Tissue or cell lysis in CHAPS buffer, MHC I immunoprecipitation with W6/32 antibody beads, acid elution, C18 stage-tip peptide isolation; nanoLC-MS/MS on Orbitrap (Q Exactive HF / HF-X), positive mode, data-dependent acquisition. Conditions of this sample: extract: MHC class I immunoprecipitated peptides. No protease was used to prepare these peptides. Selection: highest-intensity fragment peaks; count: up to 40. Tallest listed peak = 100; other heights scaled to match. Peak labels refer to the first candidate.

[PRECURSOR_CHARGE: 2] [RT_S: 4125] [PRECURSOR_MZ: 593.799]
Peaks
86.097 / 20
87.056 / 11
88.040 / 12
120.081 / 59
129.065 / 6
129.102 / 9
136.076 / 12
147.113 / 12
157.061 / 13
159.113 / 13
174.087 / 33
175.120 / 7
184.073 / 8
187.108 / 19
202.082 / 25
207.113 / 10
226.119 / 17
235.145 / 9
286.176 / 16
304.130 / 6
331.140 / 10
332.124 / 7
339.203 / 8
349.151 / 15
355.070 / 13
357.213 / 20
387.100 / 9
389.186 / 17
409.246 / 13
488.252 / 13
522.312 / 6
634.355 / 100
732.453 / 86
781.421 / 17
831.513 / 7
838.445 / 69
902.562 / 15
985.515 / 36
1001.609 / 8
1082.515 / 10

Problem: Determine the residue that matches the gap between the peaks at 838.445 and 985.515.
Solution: The difference is 147.070, which corresponds to phenylalanine (F), residue mass 147.068.

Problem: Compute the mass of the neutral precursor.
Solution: Mass (neutral) 1185.583 Da, computed as (m/z − 1.00728) × 2.

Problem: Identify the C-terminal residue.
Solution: Lysine, K.

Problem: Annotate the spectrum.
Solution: 147.113 y1, 409.246 y3, 634.355 y5, 781.421 y6, 838.445 y7, 985.515 y8, 202.082 b2, 349.151 b3, 129.102 y1-H2O, 184.073 b2-H2O, 331.140 b3-H2O, 332.124 b3-NH3, 87.056 a1, 174.087 a2, 226.119 int PQ, 488.252 int PQYV, 120.081 imm F, 136.076 imm Y

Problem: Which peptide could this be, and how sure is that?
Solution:
  NSFGFPQYVK, 0.99
Apparently also in the isolation window: SVVAVPLPLHR [z=2] - 175.120 y1, 187.108 b2, 286.176 b3, 357.213 b4, 522.312 y4, 732.453 y6, 902.562 y8